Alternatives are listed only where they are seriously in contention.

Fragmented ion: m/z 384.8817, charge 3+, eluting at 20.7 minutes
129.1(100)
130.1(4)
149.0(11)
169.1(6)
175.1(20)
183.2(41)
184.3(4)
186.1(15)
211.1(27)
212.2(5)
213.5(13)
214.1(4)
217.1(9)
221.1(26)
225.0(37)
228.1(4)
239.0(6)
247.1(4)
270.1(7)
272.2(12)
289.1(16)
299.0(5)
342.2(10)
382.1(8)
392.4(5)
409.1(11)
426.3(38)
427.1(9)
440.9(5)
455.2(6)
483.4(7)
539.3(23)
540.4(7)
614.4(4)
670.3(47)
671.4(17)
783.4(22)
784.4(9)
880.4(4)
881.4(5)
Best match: SGKPLMIHNR
Assignment confidence: very high, 99%
Other contenders: none close
Theoretical neutral mass: 1151.6233 Da
Share of listed intensity explained: 48%
Bond coverage: 7 of 9
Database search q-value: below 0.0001
Protein match: TatD-related deoxyribonuclease (tatD, I7G7N5)
Order not fixed by the main ion series: S1-K3
Annotated peaks: 670.3 y5, 426.3 y3, 539.3 y4, 783.4 y6, 175.1 y1, 671.4 y5 isotope, 289.1 y2, 186.1 b4 2+, 213.5 y3 2+, 272.2 y2-NH3, 409.1 y3-NH3, 342.2 a4, 784.4 y6 isotope, 427.1 y3 isotope, 270.1 y4 2+, 540.4 y4 isotope, 392.4 y6 2+, 440.9 y7 2+, 880.4 y7, 614.4 b6

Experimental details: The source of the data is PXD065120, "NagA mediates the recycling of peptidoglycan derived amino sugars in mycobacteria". Organism(s): Mycolicibacterium smegmatis. Sample details: material: whole cells; medium: Middlebrook 7H9; time: mid-exponential phase (OD600 0.8); genotype: wild type. enzyme=trypsin. MS used: Orbitrap Fusion. Fragments were measured at unit resolution, so match them within 0.5 m/z.